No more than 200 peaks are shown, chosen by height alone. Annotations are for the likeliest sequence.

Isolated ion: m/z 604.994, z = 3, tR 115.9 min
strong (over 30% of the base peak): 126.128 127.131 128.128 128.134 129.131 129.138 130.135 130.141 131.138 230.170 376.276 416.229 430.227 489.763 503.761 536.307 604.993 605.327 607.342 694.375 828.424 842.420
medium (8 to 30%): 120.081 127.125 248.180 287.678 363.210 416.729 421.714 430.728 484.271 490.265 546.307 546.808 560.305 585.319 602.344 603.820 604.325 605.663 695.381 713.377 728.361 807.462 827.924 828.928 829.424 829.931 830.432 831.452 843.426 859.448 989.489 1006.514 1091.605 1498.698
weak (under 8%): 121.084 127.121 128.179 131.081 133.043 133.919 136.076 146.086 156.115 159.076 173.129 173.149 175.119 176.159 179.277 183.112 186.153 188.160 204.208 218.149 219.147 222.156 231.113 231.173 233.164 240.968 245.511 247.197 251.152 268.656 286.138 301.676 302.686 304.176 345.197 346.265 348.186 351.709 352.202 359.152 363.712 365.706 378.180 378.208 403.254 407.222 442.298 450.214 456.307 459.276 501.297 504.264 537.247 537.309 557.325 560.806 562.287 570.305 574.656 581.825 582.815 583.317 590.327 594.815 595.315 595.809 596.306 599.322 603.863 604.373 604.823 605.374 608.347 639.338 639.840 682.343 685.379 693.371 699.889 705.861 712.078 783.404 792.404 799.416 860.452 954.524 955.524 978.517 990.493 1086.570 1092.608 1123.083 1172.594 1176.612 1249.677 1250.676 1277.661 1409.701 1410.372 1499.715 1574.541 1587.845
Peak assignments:
120.081: immonium F
121.084: immonium F isotope
126.128: reporter
127.121: reporter
127.125: reporter
127.131: reporter
128.128: reporter
128.134: reporter
129.131: reporter
129.138: reporter
130.135: reporter
130.141: reporter
131.081: internal SA-CO
131.138: reporter
133.043: immonium C(cam)
159.076: internal SA
230.170: cleaved tag
231.173: cleaved tag isotope
251.152: b2 2+
268.656: y2 2+
301.676: b3 2+
304.176: y3 2+
345.197: b1
365.706: b4 2+
376.276: y1
421.714: b5-NH3 2+
430.227: b5 2+
430.728: b5 2+ isotope
484.271: b2-NH3
490.265: y10 3+
501.297: b2
503.761: b6 2+
504.264: b6 2+ isotope
536.307: y2
537.309: y2 isotope
560.305: b7 2+
560.806: b7 2+ isotope
585.319: b3-NH3
594.815: b8-H2O 2+
595.315: b8-H2O 2+ isotope
599.322: parent-NH3 3+
602.344: b3
604.993: parent 3+
605.327: parent 3+ isotope
605.663: parent 3+ 2nd isotope
607.342: y3
608.347: y3 isotope
639.338: b9 2+
639.840: b9 2+ isotope
694.375: y4
695.381: y4 isotope
713.377: b4-NH3
807.462: y5
831.452: a5
842.420: b5-NH3
843.426: b5-NH3 isotope
859.448: b5
860.452: b5 isotope
954.524: y6
955.524: y6 isotope
978.517: a6
989.489: b6-NH3
990.493: b6-NH3 isotope
1006.514: b6
1249.677: a9
1250.676: a9 isotope
1277.661: b9
Putative peptide: (+229.16)-DRTQEFLSAC(+57.02)K(+229.16) (prob. 99%)
Mods: a TMT 6/10/11-plex tag on the N-terminus, carbamidomethylation on C10 and a TMT 6/10/11-plex tag on K11
Formula: C72[13C]8H131N19[15N]2O24S
Theoretical neutral mass: 1811.9606 Da
From protein: Syntaxin-5 (STX5, Q13190)
Protein's organism: Homo sapiens

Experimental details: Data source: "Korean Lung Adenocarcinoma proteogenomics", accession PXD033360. Sample source (organism): Homo sapiens. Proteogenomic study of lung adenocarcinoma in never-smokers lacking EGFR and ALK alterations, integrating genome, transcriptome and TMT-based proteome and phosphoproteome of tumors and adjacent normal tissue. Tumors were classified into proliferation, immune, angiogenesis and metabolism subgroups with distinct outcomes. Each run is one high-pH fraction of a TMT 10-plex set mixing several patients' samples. Cryo-pulverized tissue lysed in 8 M urea, reduced, alkylated, LysC/trypsin digested, TMT 10-plex labelled, high-pH reversed-phase fractionated (24 fractions), nanoLC C18 50 cm, 180 min gradient, Q Exactive DDA HCD. Recorded for this sample: material: lung tissue; clinical group: never-smoker lung adenocarcinoma without EGFR or ALK alteration; extract: tryptic peptides, high-pH reversed-phase fraction, global proteome; fraction: 16. Protein cleavage by trypsin. Instrument = Q Exactive; fragmentation = HCD.